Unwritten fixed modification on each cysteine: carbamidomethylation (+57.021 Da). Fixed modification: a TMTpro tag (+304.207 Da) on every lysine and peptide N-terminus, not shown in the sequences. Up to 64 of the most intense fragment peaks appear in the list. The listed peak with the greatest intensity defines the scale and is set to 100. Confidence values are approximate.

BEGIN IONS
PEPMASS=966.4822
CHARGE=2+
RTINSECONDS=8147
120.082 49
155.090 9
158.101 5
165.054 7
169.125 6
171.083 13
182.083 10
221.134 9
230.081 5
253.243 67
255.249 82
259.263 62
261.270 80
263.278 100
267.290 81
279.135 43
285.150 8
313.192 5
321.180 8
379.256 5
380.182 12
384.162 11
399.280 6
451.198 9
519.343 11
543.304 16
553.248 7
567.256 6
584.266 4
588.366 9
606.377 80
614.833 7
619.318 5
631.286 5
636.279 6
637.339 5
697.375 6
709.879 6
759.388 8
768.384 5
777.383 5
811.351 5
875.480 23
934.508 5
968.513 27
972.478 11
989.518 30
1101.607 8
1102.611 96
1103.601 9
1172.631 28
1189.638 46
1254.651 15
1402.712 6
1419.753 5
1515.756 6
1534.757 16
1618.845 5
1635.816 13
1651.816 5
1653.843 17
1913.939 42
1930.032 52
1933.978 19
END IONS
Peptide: TLSPGDNLSTFDTPY (99%)
Elemental formula: C80[13C]7H131N17[15N]2O30
Calculated monoisotopic mass: 1930.9485 Da
Precursor mass error: +0.7 ppm
Share of listed intensity explained: 37%
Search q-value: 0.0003
Precursor neutral mass: 1930.950 Da
Labelled peaks: 120.082 Imm-F; 182.083 y1; 279.135 y2; 380.182 y3; 519.343 b2; 584.266 int(PGDNLS); 588.366 b3-H2O; 606.377 b3; 875.480 b6; 972.478 b7-NH3; 989.518 b7; 1102.611 b8; 1172.631 b9-NH3; 1189.638 b9; 1419.753 b11-H2O; 1534.757 b12-H2O; 1635.816 b13-H2O; 1653.843 b13

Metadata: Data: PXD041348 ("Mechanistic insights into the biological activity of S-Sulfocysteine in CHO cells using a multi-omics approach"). The sample analysed here came from Cricetulus griseus. Sample details: run type: fraction series; strain: CHO-K1 GS; material: cells; extract: tryptic peptides, high pH reversed-phase fraction; fraction: fraction 2. The digest was prepared with trypsin. MS/MS acquired on timsTOF Pro.